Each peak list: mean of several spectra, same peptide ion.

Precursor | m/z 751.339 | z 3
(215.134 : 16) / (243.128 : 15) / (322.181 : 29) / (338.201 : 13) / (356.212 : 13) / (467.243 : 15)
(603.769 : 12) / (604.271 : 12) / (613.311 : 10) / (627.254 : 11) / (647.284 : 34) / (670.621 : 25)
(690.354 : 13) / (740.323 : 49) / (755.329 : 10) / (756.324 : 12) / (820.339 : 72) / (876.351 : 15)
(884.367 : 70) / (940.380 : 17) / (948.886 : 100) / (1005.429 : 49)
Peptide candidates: {"ELIEQC[+57.0215]WSENSADRPDFR": 0.99}
Mods: carbamidomethylation on C6 | Chemical formula: C95H142N28O34S | Monoisotopic mass: 2250.9964 Da | Explained intensity: 94% | Backbone bonds with an ion: 9 of 17 | Order not shown by the fragments: E1-L2, E9-D13, R14-D16, F17-R18
Ions assigned: {"322.181": "y2", "690.354": "y5", "603.769": "y10++", "647.284": "y11++", "740.323": "y12++", "820.339": "y13++", "884.367": "y14++", "948.886": "y15++", "1005.429": "y16++", "670.621": "y16+++", "243.128": "b2", "356.212": "b3", "613.311": "b5", "940.380": "y15-NH3++", "338.201": "b3-H2O", "467.243": "b4-H2O", "755.329": "b6-H2O", "215.134": "a2", "604.271": "y10++ 13C"}

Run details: Organism of origin: Zea mays. Fragmentation = CID.